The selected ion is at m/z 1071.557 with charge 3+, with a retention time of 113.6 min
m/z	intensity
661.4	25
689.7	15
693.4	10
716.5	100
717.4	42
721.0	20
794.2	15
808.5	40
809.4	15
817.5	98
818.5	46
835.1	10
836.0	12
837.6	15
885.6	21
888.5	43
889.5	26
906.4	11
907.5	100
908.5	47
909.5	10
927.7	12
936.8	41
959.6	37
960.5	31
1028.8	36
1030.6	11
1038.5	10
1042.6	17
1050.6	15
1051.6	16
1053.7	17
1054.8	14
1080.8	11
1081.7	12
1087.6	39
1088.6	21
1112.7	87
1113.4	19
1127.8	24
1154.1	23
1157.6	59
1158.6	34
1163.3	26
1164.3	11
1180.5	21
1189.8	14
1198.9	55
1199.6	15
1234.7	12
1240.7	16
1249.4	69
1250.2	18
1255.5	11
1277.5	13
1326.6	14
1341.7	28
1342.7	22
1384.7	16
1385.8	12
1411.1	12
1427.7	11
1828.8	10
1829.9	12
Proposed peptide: (tmtpro)-QEVFVYSPSPSSESPSLGAAATPIIMSR
Confidence in the match: very likely
Modified residues: a TMTpro tag on the N-terminus; Chemical formula: C136[13C]7H227N33[15N]2O46S; Monoisotopic mass: 3211.6396 Da; Share of listed intensity explained: 68%; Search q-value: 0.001; Residues whose order the peaks leave open: Q1-E2, Y6-S7, P8-S9, P10-S14, P15-L17, P23-I25, M26-R28
Matched peaks: 661.4 is b3, 716.5 is y6, 717.4 is y6 isotope, 808.5 is b4, 809.4 is b4 isotope, 817.5 is y7, 818.5 is y7 isotope, 888.5 is y8, 907.5 is b5, 908.5 is b5 isotope, 927.7 is y19-H2O 2+, 936.8 is y19 2+, 959.6 is y9, 1028.8 is y21 2+, 1030.6 is y10, 1042.6 is a6, 1087.6 is y11, 1088.6 is y11 isotope, 1127.8 is b19 2+, 1157.6 is b7, 1158.6 is b7 isotope, 1163.3 is b20 2+, 1189.8 is b21-H2O 2+, 1198.9 is b21 2+, 1249.4 is b22 2+, 1326.6 is y26 2+, 1341.7 is b9, 1342.7 is b9 isotope, 1384.7 is y14, 1385.8 is y14 isotope, 1411.1 is b25 2+, 1828.8 is b14, 1829.9 is b14 isotope

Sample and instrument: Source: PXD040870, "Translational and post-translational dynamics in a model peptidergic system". Sample: Rattus norvegicus. Tissue lysed, trypsin digested, TMTpro 16-plex labelled and pooled; high pH reversed-phase fractionation (20 fractions) or TiO2/FeNTA phosphopeptide enrichment; nano-LC Orbitrap Fusion Lumos, SPS-MS3. Experimental condition: strain: Sprague Dawley; material: supraoptic nucleus (neuronal cell bodies); group: treatments mixed within TMT plex: control and 48 h water deprivation; fraction: 13. Digestion: trypsin. Instrument: Orbitrap Fusion Lumos; fragmentation: CID. Low-resolution MS/MS; allow 0.5 m/z on fragment masses.